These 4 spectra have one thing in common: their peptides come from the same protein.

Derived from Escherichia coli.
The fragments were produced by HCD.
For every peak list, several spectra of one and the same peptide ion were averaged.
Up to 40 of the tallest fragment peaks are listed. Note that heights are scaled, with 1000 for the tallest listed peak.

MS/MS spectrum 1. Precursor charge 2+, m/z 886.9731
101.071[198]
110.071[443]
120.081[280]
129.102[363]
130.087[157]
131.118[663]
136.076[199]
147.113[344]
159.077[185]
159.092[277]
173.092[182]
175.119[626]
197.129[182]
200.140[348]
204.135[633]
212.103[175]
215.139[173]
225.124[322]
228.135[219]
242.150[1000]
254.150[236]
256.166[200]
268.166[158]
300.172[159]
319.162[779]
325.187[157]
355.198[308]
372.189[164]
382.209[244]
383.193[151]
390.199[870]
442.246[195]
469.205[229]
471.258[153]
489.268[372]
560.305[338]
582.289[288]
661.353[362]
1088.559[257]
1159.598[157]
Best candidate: LQTGLTAGGEALTAVAN[+0.9840]GK
How sure: firm
Annotated peaks:
* 147.113 = y1
* 204.135 = y2
* 319.162 = y3
* 390.199 = y4
* 489.268 = y5
* 560.305 = y6
* 661.353 = y7
* 1088.559 = y12
* 1159.598 = y13
* 242.150 = b2
* 129.102 = y1-18
* 130.087 = y1-17
* 372.189 = y4-18
* 225.124 = b2-17
* 325.187 = b3-18
* 382.209 = b4-18
* 383.193 = b4-17
* 159.077 = internal TG
* 173.092 = internal TA
* 197.129 = internal LT-18
* 215.139 = internal LT
* 101.071 = immonium Q

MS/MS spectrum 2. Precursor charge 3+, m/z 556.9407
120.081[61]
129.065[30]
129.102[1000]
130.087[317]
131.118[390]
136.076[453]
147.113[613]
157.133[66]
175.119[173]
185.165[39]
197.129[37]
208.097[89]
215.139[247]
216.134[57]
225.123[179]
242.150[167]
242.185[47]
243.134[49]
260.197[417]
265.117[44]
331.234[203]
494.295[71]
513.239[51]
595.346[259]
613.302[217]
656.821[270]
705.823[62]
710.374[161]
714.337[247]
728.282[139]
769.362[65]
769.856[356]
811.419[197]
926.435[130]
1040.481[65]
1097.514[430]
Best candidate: LQDSKGNDTDTYALK
How sure: firm
Annotated peaks:
* 147.113 = y1
* 260.197 = y2
* 331.234 = y3
* 494.295 = y4
* 595.346 = y5
* 710.374 = y6
* 811.419 = y7
* 1040.481 = y9
* 1097.514 = y10
* 613.302 = y11^2+
* 656.821 = y12^2+
* 714.337 = y13^2+
* 242.150 = b2
* 129.102 = y1-18
* 130.087 = y1-17
* 242.185 = y2-18
* 705.823 = y13-17^2+
* 769.362 = y14-18^2+
* 769.856 = y14-17^2+
* 225.123 = b2-17
* 216.134 = internal SK
* 265.117 = internal TY
* 136.076 = immonium Y

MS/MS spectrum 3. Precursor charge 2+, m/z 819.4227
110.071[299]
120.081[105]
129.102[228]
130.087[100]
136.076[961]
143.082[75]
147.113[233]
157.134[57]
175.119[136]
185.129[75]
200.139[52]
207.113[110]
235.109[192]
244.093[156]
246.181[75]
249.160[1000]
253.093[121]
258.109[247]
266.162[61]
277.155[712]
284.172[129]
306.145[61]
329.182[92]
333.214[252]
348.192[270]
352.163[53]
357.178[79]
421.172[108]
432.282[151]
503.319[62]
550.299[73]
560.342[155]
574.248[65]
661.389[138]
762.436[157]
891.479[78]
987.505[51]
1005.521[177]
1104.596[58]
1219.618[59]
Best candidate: LYAADVNETTGAVSVK
How sure: firm
Annotated peaks:
* 147.113 = y1
* 246.181 = y2
* 333.214 = y3
* 432.282 = y4
* 503.319 = y5
* 560.342 = y6
* 661.389 = y7
* 762.436 = y8
* 891.479 = y9
* 1005.521 = y10
* 1104.596 = y11
* 1219.618 = y12
* 277.155 = b2
* 348.192 = b3
* 129.102 = y1-18
* 130.087 = y1-17
* 987.505 = y10-18
* 249.160 = a2
* 143.082 = internal AA
* 207.113 = internal YA-28
* 235.109 = internal YA
* 244.093 = internal NE
* 258.109 = internal AAD
* 306.145 = internal YAA
* 329.182 = internal TGAV
* 357.178 = internal AADV
* 421.172 = internal YAAD
* 136.076 = immonium Y

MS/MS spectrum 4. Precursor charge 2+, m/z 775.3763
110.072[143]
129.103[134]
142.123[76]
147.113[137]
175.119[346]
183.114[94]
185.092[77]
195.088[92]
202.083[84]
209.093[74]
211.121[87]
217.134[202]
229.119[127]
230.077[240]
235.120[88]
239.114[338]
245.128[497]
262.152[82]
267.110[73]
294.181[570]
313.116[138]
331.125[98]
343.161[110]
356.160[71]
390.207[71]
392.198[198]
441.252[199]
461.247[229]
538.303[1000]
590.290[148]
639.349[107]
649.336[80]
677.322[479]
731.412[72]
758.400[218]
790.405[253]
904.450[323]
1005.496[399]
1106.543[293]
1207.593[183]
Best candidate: LN[+0.9840]NTTTNLSEAQSR
How sure: firm
Annotated peaks:
* 175.119 = y1
* 262.152 = y2
* 390.207 = y3
* 461.247 = y4
* 590.290 = y5
* 677.322 = y6
* 790.405 = y7
* 904.450 = y8
* 1005.496 = y9
* 1106.543 = y10
* 1207.593 = y11
* 229.119 = b2
* 343.161 = b3
* 202.083 = internal N[+0.9840]N-28
* 230.077 = internal N[+0.9840]N
* 313.116 = internal N[+0.9840]NT-18
* 331.125 = internal N[+0.9840]NT

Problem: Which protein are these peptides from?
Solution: Flagellin (fliC, P04949).

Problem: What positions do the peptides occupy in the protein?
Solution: LQDSKGNDTDTYALK (307-321), LYAADVNETTGAVSVK (327-342), LQTGLTAGGEALTAVANGK (388-406), LNNTTTNLSEAQSR (442-455).

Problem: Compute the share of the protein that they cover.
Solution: In residues: 64 of 498, or 13%.